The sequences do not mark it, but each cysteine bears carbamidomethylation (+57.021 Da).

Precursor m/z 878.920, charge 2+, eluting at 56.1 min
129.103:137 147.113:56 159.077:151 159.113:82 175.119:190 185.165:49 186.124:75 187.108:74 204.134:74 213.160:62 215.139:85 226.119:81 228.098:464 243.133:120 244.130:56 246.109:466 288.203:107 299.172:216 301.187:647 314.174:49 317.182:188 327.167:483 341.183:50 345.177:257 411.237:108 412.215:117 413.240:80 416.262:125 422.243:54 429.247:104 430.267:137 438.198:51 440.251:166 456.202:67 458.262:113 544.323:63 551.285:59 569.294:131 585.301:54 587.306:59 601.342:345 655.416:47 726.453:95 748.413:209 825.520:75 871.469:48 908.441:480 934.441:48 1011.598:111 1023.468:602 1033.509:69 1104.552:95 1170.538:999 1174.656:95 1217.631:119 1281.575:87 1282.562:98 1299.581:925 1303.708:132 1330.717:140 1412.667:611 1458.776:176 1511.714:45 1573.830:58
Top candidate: TGSVLEFDCFGQQLR (confidence 99%)
PTMs: only the fixed ones | Intensity explained: 71% | Bonds covered: 13 of 14 | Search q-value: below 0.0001 | Protein match: NADH-quinone oxidoreductase (nuoG, A0A6L9JWE0)
Peak assignments: 175.119 = y1, 288.203 = y2, 416.262 = y3, 544.323 = y4, 601.342 = y5, 748.413 = y6, 908.441 = y7, 1023.468 = y8, 1170.538 = y9, 1299.581 = y10, 1412.667 = y11, 159.077 = b2, 246.109 = b3, 345.177 = b4, 458.262 = b5, 587.306 = b6, 1281.575 = y10-H2O, 1282.562 = y10-NH3, 228.098 = b3-H2O, 327.167 = b4-H2O, 440.251 = b5-H2O, 569.294 = b6-H2O, 317.182 = a4, 430.267 = a5, 159.113 = internal SV-CO, 185.165 = internal VL-CO, 187.108 = internal SV, 213.160 = internal VL, 215.139 = internal LE-CO, 226.119 = internal GSV-H2O, 243.133 = internal LE, 244.130 = internal GSV

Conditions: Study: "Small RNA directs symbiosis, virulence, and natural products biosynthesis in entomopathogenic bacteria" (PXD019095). The sample was obtained from Photorhabdus laumondii. Cleavage enzyme: trypsin. What were the spectra measured on? Q Exactive.